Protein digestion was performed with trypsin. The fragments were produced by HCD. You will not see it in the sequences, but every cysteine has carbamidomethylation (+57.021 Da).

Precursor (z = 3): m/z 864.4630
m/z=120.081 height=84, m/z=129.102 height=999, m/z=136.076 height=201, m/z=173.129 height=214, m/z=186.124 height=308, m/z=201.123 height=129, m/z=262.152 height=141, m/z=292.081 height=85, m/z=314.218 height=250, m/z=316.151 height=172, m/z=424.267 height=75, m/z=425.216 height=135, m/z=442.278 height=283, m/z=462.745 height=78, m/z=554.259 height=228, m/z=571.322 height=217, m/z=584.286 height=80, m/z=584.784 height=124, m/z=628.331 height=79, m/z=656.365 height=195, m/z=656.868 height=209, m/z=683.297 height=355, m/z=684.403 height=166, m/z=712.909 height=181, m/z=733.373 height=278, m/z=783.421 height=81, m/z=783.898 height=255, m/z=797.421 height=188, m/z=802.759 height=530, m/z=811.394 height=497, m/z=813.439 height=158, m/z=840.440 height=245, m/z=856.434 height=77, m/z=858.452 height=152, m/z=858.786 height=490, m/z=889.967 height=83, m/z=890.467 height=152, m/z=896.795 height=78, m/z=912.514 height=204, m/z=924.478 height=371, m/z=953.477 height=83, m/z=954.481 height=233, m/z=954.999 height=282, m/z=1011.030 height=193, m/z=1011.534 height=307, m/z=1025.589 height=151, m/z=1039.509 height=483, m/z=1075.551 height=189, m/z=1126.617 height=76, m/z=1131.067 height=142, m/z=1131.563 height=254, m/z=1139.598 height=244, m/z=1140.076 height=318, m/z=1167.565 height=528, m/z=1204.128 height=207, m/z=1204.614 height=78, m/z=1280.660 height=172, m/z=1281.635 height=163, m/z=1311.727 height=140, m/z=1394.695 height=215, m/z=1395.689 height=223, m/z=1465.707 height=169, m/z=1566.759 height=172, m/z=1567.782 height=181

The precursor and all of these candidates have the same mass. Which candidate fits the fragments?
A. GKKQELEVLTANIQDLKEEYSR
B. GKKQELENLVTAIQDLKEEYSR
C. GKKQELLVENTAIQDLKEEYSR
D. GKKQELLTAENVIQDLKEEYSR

A.

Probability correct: 0.99
Ions assigned:
136.076: imm. Y
186.124: b2
262.152: y2
314.218: b3
424.267: b4-H2O
425.216: y3
442.278: b4
462.745: y7^2+
554.259: y4
571.322: b5
584.286: y9^2+
656.365: b12^2+
656.868: b12^2+ isotope
683.297: y5
684.403: b6
712.909: b13^2+
733.373: y12^2+
783.898: y13^2+
802.759: y20^3+
811.394: y6
813.439: b7
840.440: y14^2+
858.452: parent-H2O^3+
858.786: parent-NH3^3+
889.967: y15^2+
890.467: y15^2+ isotope
912.514: b8
924.478: y7
954.481: y16^2+
1011.030: y17^2+
1011.534: y17^2+ isotope
1025.589: b9
1039.509: y8
1075.551: y18^2+
1131.067: y19-NH3^2+
1131.563: y19-NH3^2+ isotope
1139.598: y19^2+
1167.565: y9
1280.660: y10
1311.727: b12
1394.695: y11
1395.689: y11 isotope
1465.707: y12
1566.759: y13